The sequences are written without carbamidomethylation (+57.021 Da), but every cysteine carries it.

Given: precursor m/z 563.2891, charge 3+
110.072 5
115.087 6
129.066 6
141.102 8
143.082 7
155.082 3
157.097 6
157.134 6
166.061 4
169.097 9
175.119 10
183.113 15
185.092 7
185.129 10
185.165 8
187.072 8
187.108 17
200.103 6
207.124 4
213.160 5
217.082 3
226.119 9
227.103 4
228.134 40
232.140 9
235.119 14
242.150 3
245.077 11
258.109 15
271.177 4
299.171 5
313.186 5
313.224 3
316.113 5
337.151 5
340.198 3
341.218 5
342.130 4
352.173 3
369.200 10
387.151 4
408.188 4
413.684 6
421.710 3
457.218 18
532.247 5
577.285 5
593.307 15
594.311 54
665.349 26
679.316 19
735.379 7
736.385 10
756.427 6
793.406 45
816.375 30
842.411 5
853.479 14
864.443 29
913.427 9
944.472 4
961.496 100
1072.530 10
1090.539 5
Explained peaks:
175.12	y1 +R
232.14	y2 +G
369.20	y3 +H
594.31	y5 +PQ
665.35	y6 +A
736.39	y7 +A
793.41	y8 +G
864.44	y9 +A
961.50	y10 +P
1090.54	y11 +E
129.07	b2 +GA
228.13	b3 +V
341.22	b4 +L
352.17	y3-NH3
577.29	y5-NH3
944.47	y10-NH3
1072.53	y11-H2O
313.22	a4
115.09	internal AA-CO
141.10	internal PA-CO
143.08	internal AA
157.13	internal LA-CO
169.10	internal PA
185.13	internal LA
185.17	internal VL-CO
187.07	internal AD
200.10	internal AGA
213.16	internal VL
217.08	internal DE-CO
226.12	internal PQ
227.10	internal EP
245.08	internal DE
258.11	internal AAD
316.11	internal ADE
342.13	internal DEP
387.15	internal AADE
110.07	H immonium
Call: GAVLAADEPAGAAPQHGR (high, 99%)
Formula: C71H114N24O24
Theoretical neutral mass: 1686.8438 Da
Error: +1.0 ppm
Cleavages seen: 13 of 17
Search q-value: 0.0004
Precursor neutral mass: 1686.845 Da
Order not shown by the fragments: G1-A2, A5-D7, P14-Q15

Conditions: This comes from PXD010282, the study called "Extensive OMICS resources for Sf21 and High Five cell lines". Species listed for the study: Spodoptera frugiperda and Trichoplusia ni. Recorded for this sample: strain: Sf21; material: cells; extract: tryptic peptides, high pH reversed-phase prefractionated; method: MaxQuant Andromeda peak list, HCD FTMS. enzyme=trypsin. Peaks come from MaxQuant's processed lists, in which most multiply charged fragments are given as 1+.